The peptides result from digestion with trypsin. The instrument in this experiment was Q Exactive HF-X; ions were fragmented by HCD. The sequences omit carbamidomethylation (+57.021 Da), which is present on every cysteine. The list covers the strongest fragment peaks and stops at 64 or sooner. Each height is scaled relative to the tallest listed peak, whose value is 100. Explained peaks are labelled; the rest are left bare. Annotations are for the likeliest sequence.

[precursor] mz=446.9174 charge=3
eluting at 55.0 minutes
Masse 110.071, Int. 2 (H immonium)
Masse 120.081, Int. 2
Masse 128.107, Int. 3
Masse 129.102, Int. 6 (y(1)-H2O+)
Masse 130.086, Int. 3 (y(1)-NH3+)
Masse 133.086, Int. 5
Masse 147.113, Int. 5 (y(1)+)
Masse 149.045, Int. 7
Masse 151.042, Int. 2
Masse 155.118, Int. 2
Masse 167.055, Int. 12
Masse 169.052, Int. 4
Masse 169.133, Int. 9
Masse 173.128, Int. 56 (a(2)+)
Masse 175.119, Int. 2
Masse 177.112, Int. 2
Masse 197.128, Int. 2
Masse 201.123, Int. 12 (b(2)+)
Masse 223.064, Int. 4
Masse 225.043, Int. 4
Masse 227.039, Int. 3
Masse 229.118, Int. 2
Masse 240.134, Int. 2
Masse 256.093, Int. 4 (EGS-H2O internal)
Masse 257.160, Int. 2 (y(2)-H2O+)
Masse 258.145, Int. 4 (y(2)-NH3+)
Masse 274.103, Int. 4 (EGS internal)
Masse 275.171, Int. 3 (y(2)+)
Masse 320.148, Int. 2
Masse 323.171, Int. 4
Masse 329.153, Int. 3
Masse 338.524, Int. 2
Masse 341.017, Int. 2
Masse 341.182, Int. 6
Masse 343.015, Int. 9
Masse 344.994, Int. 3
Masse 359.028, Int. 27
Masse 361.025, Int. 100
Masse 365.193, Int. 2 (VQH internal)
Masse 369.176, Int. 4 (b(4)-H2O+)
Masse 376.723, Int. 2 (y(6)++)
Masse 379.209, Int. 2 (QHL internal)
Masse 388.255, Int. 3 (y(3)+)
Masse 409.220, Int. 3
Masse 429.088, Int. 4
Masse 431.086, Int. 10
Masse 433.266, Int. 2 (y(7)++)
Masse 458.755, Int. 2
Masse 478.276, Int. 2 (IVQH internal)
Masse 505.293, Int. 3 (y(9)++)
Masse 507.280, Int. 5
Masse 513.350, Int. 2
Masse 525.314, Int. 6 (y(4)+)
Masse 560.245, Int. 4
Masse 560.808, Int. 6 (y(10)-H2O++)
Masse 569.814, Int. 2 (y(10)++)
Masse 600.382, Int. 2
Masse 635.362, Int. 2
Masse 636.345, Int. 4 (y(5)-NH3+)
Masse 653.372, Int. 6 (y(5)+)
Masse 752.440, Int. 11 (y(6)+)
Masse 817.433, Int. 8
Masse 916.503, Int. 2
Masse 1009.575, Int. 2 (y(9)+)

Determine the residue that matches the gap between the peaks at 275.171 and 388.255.
The step is 113.084; leucine or isoleucine (L/I) has residue mass 113.084 and matches it.

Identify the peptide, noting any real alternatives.
TVEGSIVQHLQK [very high]
Looks chimeric with: SSHFTPIPVGCSPLKR, charge 4, m/z 446.49; its peaks: 175.119 = y(1)+; 513.350 = y(4)+; 560.245 = b(5)+; 600.382 = y(5)+; 817.433 = y(7)+; 916.503 = y(8)+